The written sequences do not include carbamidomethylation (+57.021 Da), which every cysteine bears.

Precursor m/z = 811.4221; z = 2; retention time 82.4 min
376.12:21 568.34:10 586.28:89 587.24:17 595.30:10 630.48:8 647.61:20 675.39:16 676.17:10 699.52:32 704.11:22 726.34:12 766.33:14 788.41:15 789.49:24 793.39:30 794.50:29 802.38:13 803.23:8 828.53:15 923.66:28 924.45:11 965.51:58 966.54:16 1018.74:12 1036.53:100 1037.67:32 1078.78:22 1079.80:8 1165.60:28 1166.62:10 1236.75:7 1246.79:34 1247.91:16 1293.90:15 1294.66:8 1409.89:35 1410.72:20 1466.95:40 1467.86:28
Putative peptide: TNLGASLHELPIYGH
Certainty: 99%
Modified residues: none; Theoretical neutral mass: 1620.8260 Da; Mass error: +2.2 ppm; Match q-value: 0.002; Residues whose order the peaks leave open: T1-N2, P11-I12
Labelled peaks:
376.12	y3
568.34	y5-H2O
586.28	y5
587.24	y5 13C
647.61	y12 2+
699.52	y6
704.11	y13 2+
802.38	precursor-H2O 2+
828.53	y7
923.66	b9
965.51	y8
966.54	y8 13C
1018.74	b10-H2O
1036.53	b10
1037.67	b10 13C
1078.78	y9
1079.80	y9 13C
1165.60	y10
1166.62	y10 13C
1236.75	y11
1246.79	b12
1247.91	b12 13C
1293.90	y12
1409.89	b13
1410.72	b13 13C
1466.95	b14
1467.86	b14 13C

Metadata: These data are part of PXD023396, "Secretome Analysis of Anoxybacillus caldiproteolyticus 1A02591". Sample origin: Thermaerobacillus caldiproteolyticus. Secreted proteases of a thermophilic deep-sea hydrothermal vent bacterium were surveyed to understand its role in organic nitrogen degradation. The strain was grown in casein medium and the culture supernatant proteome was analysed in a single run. Recorded for this sample: strain: 1A02591; material: culture supernatant (secretome); medium: casein medium (0.3% casein, 0.2% yeast extract, artificial seawater, pH 7.5); time: 12 h growth at 55°C; extract: TCA/acetone precipitated proteins, trypsin digest; genome: JAEILW000000000. Digestion of the proteins employed trypsin. The peptide ions were fragmented by CID; the mass spectrometer was LTQ Orbitrap Elite. MS2 resolution: low (0.5 m/z tolerance).